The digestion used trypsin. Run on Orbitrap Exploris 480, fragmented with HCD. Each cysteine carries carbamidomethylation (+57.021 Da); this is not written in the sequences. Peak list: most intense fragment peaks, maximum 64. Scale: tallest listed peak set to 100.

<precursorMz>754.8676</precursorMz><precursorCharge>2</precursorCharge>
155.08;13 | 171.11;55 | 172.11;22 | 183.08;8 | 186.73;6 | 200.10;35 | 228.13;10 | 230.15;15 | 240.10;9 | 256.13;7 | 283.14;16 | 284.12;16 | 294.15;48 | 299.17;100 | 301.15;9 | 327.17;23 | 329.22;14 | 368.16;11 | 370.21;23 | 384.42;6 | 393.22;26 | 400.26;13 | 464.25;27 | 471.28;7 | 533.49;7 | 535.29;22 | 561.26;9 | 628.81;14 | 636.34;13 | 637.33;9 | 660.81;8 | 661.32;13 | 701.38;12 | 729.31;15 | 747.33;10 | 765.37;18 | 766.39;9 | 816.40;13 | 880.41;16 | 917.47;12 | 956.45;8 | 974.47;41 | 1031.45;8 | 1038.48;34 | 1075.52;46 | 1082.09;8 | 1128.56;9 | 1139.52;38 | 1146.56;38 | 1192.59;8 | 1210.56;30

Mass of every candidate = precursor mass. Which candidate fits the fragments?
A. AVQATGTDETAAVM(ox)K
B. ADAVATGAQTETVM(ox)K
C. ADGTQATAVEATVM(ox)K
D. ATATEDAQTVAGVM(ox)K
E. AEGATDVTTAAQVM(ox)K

AVQATGTDETAAVM(ox)K, labeled A.

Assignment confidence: secure
What each peak is:
171.11  b2
172.11  int QA-CO
200.10  int QA
228.13  int VQ
230.15  y2-CH4SO
283.14  int QAT-H2O
294.15  y2
299.17  b3
301.15  int QAT
329.22  y3-CH4SO
370.21  b4
393.22  y3
400.26  y4-CH4SO
464.25  y4
535.29  y5
561.26  y11-H2O++
636.34  y6
660.81  y13-H2O++
701.38  y7-CH4SO
765.37  y7
816.40  y8-CH4SO
880.41  y8
1038.48  y10
1075.52  y11-CH4SO
1139.52  y11
1146.56  y12-CH4SO
1210.56  y12